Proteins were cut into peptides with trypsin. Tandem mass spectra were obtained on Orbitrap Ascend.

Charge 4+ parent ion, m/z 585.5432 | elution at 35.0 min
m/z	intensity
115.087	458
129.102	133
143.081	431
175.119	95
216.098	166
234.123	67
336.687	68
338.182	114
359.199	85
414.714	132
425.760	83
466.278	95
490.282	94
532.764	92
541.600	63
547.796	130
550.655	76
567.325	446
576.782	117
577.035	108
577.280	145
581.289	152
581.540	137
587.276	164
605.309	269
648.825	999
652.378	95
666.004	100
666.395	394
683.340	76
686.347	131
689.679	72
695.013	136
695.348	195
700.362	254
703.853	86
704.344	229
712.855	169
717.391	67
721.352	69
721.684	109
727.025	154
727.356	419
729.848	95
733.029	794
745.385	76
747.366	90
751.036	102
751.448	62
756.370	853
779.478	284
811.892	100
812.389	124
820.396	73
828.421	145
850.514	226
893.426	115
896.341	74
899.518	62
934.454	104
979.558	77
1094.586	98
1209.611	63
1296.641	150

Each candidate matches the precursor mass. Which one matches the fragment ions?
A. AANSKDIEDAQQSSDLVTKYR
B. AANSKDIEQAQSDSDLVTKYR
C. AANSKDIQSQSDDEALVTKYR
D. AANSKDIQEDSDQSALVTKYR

Answer: C

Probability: 99%
Annotated peaks: 648.825 is y11++; 756.370 is y13++; 733.029 is y19+++; 115.087 is a2; 567.325 is y4; 143.081 is b2; 666.395 is y5; 779.478 is y6; 605.309 is y10++; 700.362 is b7; 704.344 is y12-NH3++; 850.514 is y7; 695.348 is y18+++ iso1; 712.855 is y12++; 216.098 is internal-QS; 587.276 is b6; 581.289 is precursor-NH3++++; 1296.641 is y11; 828.421 is b8; 581.540 is precursor-NH3++++ iso1; 695.013 is y18+++; 414.714 is b8++; 547.796 is y9++; 812.389 is y14-NH3++ iso1; 338.182 is y2; 934.454 is y16++; 811.892 is y14-NH3++; 666.004 is y17+++; 1094.586 is y9; 175.119 is y1; 466.278 is y3; 490.282 is y8++; 747.366 is y13-H2O++; 703.853 is y12-H2O++; 425.760 is y7++; 979.558 is y8; 683.340 is b7-NH3; 820.396 is y14++; 1209.611 is y10